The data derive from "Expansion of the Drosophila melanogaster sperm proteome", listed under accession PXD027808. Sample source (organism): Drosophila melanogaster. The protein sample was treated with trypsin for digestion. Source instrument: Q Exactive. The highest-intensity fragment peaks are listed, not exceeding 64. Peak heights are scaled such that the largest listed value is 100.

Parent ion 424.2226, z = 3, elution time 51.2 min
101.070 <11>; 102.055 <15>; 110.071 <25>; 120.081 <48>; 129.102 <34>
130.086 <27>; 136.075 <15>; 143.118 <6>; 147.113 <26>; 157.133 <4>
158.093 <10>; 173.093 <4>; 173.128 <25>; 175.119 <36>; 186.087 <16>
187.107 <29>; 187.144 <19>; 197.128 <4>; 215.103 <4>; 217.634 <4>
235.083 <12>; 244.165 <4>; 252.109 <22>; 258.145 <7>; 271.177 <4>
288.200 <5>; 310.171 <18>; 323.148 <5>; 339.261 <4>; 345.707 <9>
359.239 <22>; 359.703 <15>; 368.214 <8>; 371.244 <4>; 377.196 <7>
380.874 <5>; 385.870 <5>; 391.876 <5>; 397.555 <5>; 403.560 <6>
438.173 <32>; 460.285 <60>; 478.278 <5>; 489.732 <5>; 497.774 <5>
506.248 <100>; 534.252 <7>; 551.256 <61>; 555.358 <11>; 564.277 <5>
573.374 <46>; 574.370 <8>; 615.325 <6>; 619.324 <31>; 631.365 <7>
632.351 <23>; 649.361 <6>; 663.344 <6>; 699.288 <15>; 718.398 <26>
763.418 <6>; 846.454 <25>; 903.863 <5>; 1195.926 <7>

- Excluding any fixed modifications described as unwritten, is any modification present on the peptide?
  Yes, it carries oxidation on M6.

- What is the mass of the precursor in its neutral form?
  Subtract 1.00728 from the m/z and multiply the result by 3: 1269.646 Da.

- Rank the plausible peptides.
  NHADLM(+15.99)LTAIR
Est. probability: 0.99
Next best: -

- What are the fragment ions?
  imm H 110.071; y1-NH3 158.093; y1 175.119; b2-NH3 235.083; b2 252.109; y2-NH3 271.177; y2 288.200; b3 323.148; y3 359.239; b4 438.173; y4 460.285; b5 551.256; y5-H2O 555.358; y5 573.374

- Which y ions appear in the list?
  y1, y2, y3, y4 and y5.

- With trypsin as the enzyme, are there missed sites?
  No.

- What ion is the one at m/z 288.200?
  The signal at m/z 288.200 is annotated y2: the last 2 residues (IR), charge 1+.